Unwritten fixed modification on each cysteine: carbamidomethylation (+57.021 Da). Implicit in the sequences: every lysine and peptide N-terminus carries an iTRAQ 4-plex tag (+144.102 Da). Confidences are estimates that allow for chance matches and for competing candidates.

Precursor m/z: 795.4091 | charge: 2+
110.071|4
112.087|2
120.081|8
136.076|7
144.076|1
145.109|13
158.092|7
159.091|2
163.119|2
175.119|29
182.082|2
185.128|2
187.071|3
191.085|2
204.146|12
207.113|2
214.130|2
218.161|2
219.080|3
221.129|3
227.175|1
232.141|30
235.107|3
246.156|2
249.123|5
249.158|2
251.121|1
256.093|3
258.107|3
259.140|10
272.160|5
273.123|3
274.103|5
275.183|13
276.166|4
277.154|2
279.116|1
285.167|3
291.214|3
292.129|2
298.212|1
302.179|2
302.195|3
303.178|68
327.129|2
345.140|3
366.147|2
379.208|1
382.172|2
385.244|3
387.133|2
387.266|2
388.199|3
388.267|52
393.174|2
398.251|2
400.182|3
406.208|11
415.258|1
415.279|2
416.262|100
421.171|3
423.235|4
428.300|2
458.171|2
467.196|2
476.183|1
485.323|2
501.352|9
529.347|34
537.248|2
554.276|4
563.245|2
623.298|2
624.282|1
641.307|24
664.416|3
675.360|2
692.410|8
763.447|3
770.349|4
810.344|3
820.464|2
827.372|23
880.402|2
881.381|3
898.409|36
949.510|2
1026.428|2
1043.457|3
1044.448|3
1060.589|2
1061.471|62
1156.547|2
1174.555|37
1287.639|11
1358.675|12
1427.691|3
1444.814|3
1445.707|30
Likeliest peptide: SALLYAGESMFTR (99%)
Mods: only the fixed ones; Formula: C68[13C]3H112N17[15N]O21S; Calculated monoisotopic mass: 1588.8041 Da; Intensity explained: 87%; Bonds covered: 12 of 12; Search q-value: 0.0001; Source protein: Epididymis-specific alpha-mannosidase (Man2b2, O54782); Species: Mus musculus; Observed mass: 1588.804 Da; Specificity: one end was not made by the enzyme
Peaks accounted for: 112.087 -> imm R-NH3, 120.081 -> imm F, 136.076 -> imm Y, 145.109 -> whole tag, 158.092 -> y1-NH3, 175.119 -> y1, 185.128 -> int AL, 187.071 -> int GE, 191.085 -> int SM-CO, 204.146 -> a1, 207.113 -> int YA-CO, 219.080 -> int SM, 221.129 -> int FT-CO, 227.175 -> int LL, 232.141 -> b1, 235.107 -> int YA, 249.123 -> int FT, 249.158 -> int LY-CO, 251.121 -> int MF-CO, 256.093 -> int GES-H2O, 258.107 -> int AGE, 259.140 -> y2-NH3, 274.103 -> int GES, 275.183 -> a2, 276.166 -> y2, 277.154 -> int LY, 279.116 -> int MF, 285.167 -> b2-H2O, 292.129 -> int YAG, 298.212 -> int ALL, 303.178 -> b2, 345.140 -> int AGES, 366.147 -> int SMF, 388.267 -> a3, 398.251 -> b3-H2O, 406.208 -> y3-NH3, 416.262 -> b3, 421.171 -> int YAGE, 423.235 -> y3, 467.196 -> int SMFT, 501.352 -> a4, 529.347 -> b4, 537.248 -> y4-NH3, 554.276 -> y4, 623.298 -> y5-H2O, 624.282 -> y5-NH3, 641.307 -> y5, 664.416 -> a5, 692.410 -> b5, 763.447 -> b6, 770.349 -> y6, 810.344 -> y7-NH3, 820.464 -> b7, 827.372 -> y7, 880.402 -> y8-H2O, 881.381 -> y8-NH3, 898.409 -> y8, 949.510 -> b8, 1043.457 -> y9-H2O, 1044.448 -> y9-NH3, 1061.471 -> y9, 1156.547 -> y10-H2O, 1174.555 -> y10, 1287.639 -> y11, 1358.675 -> y12

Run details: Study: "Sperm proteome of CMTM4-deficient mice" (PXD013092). The biological source of the sample is Mus musculus. Recorded for this sample: material: sperm; itraq mix: Cmtm4 knockout and wild type. The peptides come from proteins digested with trypsin. Mass spectrometer used: Q Exactive.